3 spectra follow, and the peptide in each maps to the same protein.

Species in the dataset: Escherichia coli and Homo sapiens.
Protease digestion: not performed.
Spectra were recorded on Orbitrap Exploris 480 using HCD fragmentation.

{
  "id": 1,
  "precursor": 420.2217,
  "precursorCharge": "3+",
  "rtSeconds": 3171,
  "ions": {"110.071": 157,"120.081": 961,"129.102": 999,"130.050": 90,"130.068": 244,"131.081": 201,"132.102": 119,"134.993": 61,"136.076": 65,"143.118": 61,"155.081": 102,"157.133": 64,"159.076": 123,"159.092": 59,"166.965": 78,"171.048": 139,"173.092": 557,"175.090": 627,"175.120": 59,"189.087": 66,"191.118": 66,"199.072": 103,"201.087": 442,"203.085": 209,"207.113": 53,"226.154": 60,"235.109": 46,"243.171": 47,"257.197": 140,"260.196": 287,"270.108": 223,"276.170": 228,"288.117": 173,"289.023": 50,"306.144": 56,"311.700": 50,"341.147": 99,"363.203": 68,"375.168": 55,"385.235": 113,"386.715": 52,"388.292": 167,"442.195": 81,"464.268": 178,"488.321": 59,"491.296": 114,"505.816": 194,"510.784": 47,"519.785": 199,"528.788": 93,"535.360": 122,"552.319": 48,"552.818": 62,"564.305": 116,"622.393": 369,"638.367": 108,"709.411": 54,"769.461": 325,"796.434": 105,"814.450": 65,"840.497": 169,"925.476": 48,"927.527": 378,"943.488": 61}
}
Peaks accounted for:
y1 +L 132.102
y2 +K 260.196
y3 +K 388.292
y4 +F 535.360
y5 +S 622.393
y5 2+ 311.700
y6 +F 769.461
y6 2+ 385.235
y7 +A 840.497
y8 +S 927.527
y8 2+ 464.268
y9 2+ +E 528.788
y10 2+ +A 564.305
b2 +MA 203.085
y2-NH3 243.171
y9-H2O 2+ 519.785
a2 175.090
SA-CO internal 131.081
SA internal 159.076
AE-CO internal 173.092
AE internal 201.087
FS-CO internal 207.113
FS internal 235.109
KK internal 257.197
AES-H2O internal 270.108
FK internal 276.170
AES internal 288.117
SAF internal 306.144
SFK internal 363.203
SFKK internal 491.296
immonium F 120.081
Sequence: MAESAFSFKKL [very high]

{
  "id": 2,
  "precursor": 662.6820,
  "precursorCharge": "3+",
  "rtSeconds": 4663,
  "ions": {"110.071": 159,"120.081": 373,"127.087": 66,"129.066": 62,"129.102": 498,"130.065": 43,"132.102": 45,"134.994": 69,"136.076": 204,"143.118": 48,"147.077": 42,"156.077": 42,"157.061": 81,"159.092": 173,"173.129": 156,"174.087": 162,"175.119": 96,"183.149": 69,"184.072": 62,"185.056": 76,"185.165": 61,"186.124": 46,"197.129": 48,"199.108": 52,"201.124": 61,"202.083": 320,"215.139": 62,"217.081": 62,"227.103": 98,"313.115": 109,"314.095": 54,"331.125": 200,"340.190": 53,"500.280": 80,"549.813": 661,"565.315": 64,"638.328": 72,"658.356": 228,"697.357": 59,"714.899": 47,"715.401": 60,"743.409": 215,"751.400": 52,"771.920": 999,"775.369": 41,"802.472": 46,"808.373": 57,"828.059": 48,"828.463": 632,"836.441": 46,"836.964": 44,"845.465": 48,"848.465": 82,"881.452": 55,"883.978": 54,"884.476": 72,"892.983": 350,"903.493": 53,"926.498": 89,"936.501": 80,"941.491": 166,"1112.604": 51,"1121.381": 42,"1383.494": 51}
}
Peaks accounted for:
y1 +R 175.119
y9 2+ 565.315
y10 2+ +W 658.356
y11 2+ +I 714.899
y12 2+ +G 743.409
y13 2+ +G 771.920
y14 2+ +L 828.463
y15 2+ +E 892.983
y16 2+ +S 936.501
b2 +NS 202.083
b3 +E 331.125
y7-NH3 926.498
y9-NH3 1112.604
y15-H2O 2+ 883.978
y15-NH3 2+ 884.476
b2-H2O 184.072
b2-NH3 185.056
b3-H2O 313.115
b3-NH3 314.095
a2 174.087
SE internal 217.081
immonium W 159.092
y11 2+ M+1 715.401
Sequence: NSELGGIWSVGQRIWQR [very high]

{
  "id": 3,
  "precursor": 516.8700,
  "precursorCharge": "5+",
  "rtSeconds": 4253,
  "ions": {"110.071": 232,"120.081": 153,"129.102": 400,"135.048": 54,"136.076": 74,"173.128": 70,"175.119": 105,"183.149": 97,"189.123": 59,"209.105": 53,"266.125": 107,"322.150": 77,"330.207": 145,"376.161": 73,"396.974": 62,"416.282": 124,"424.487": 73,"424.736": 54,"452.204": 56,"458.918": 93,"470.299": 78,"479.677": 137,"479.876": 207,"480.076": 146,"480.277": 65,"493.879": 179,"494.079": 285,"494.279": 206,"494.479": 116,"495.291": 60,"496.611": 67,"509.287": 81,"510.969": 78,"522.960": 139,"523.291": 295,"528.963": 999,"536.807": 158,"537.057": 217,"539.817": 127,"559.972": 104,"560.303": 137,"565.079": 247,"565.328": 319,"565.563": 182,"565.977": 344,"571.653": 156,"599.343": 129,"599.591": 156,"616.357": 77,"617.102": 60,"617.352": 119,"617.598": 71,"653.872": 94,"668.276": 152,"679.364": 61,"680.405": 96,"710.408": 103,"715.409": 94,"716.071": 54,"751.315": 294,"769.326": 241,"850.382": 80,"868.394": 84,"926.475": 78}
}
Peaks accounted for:
y1 +R 175.119
y5 2+ 330.207
y11 3+ 458.918
y12 3+ +I 496.611
y13 3+ +P 528.963
y14 3+ +Q 571.653
b2 +HQ 266.125
b3 +W 452.204
b5 +SE 668.276
b6 +T 769.326
b7 +V 868.394
y3-NH3 470.299
y11-NH3 2+ 679.364
b6-H2O 751.315
b6-H2O 2+ 376.161
b7-H2O 850.382
immonium H 110.071
Sequence: HQWSETVQPIMEALRDATRRR [very high]

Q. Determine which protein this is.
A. COP9 signalosome complex subunit 8 (COPS8, Q99627, Homo sapiens).

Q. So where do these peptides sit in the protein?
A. MAESAFSFKKL (6-16), NSELGGIWSVGQRIWQR (68-84), HQWSETVQPIMEALRDATRRR (96-116).

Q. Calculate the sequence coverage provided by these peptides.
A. 23% coverage, from 49 of 209 residues.